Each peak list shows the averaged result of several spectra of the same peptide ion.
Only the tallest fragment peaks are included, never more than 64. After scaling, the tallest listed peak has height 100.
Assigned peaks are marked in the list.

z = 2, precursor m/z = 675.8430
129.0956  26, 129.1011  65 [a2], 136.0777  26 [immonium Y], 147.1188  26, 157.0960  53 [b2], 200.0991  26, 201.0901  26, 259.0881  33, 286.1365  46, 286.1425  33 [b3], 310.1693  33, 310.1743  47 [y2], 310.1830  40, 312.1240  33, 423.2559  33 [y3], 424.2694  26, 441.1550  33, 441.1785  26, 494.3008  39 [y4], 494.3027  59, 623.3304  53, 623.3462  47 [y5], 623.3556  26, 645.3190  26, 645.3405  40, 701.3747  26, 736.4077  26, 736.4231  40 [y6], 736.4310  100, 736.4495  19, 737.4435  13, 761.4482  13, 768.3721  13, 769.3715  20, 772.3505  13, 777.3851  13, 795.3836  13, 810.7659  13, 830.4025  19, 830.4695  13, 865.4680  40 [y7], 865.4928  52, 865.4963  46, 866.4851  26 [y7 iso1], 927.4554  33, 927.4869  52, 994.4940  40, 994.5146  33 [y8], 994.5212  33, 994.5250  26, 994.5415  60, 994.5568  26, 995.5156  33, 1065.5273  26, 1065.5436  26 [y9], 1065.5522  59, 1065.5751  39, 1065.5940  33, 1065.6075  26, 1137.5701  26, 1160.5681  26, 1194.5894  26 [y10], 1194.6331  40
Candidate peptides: {"GVEAEEIEALYK": "secure"}
Mods: none
Share of listed intensity explained: 25%

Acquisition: Origin (species): Zea mays. Fragmentation | CID.